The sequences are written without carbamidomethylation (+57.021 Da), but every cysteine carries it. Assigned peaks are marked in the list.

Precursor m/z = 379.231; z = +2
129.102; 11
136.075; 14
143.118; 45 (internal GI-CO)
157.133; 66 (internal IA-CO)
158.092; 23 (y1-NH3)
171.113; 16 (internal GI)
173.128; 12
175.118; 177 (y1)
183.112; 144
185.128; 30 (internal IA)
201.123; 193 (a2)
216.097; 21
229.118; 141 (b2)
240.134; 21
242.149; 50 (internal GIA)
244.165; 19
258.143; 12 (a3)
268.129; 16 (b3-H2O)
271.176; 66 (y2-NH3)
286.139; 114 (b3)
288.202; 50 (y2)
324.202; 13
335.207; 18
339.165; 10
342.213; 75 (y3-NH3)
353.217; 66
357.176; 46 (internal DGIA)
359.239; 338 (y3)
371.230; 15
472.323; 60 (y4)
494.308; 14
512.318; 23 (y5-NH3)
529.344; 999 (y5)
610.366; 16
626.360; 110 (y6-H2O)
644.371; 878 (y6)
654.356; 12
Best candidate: LDGIAIR
Posterior probability: 99%
Mods: none
Molecular formula: C33H60N10O10
Calculated mass: 756.4494 Da
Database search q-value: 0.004
Observed mass: 756.447 Da
Residues whose order the peaks leave open: none

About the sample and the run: Digestion: trypsin. MS instrument: LTQ Orbitrap Elite | fragmentation: HCD.